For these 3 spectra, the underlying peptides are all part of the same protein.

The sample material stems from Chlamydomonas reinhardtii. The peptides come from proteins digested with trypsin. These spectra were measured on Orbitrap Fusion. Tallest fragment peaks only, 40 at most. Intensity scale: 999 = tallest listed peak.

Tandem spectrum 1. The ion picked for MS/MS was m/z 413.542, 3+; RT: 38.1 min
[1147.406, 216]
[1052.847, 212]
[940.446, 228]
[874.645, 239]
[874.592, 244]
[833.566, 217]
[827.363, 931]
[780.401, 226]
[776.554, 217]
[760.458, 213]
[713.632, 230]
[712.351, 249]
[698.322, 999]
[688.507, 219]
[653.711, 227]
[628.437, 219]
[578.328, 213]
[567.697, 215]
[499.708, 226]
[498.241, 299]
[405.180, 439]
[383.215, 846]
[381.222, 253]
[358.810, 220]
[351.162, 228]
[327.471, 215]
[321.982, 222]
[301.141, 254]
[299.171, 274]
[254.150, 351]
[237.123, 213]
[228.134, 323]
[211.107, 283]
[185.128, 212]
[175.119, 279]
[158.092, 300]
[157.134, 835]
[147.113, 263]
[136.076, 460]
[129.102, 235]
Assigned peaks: {"175.119": "y1+ +R", "383.215": "y3+ +HA", "498.241": "y4+ +D", "698.322": "y6+ +AE", "827.363": "y7+ +E", "940.446": "y8+ +L", "228.134": "b2+ +IN", "299.171": "b3+ +A", "158.092": "y1-NH3+", "405.180": "y7-H2O++", "211.107": "b2-NH3+", "157.134": "int AL-CO", "185.128": "int AL"}
First choice: INALEAEDHAR
Chance of being right: 99%
Could also be: -

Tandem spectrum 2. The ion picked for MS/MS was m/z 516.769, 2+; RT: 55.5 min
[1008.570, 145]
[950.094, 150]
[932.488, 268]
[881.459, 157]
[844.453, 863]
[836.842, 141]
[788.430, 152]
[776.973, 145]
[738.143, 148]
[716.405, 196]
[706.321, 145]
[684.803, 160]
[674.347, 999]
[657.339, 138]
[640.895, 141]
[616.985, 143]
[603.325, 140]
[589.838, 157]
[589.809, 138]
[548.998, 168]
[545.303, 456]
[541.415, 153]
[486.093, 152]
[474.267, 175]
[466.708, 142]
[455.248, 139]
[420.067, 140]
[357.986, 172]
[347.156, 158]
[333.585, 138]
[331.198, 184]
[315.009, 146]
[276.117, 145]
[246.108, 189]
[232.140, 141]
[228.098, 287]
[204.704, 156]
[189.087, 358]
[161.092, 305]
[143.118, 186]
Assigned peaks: {"232.140": "y2+ +GR", "474.267": "y4+ +EL", "545.303": "y5+ +A", "674.347": "y6+ +E", "844.453": "y8+ +GL", "189.087": "b2+ +TS", "246.108": "b3+ +G", "228.098": "b3-H2O+", "161.092": "a2+"}
First choice: TSGLEAELGR
Chance of being right: 99%
Could also be: -

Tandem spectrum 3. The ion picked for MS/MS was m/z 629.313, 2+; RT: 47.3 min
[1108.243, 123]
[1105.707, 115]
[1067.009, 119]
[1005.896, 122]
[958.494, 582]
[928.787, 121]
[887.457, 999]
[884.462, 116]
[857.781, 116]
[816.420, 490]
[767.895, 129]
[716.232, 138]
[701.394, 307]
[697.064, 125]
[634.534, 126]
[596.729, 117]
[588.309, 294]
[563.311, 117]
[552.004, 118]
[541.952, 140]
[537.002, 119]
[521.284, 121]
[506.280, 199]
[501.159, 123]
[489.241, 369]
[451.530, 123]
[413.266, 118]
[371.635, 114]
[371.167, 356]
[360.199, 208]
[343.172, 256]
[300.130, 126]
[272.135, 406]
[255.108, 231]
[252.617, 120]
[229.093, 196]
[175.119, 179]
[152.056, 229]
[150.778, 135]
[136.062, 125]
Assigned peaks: {"175.119": "y1+ +R", "360.199": "y3+ +GQ", "489.241": "y4+ +E", "588.309": "y5+ +V", "701.394": "y6+ +L", "816.420": "y7+ +D", "887.457": "y8+ +A", "958.494": "y9+ +A", "229.093": "b4+", "300.130": "b5+ +A", "371.167": "b6+ +A", "343.172": "y3-NH3+", "272.135": "a5+"}
First choice: GGGGAAADLVEGQR
Chance of being right: 99%
Could also be: -

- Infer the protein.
  NUA/TPR/MLP1-2-like domain-containing protein (CHLRE_11g468356v5, A0A2K3D847).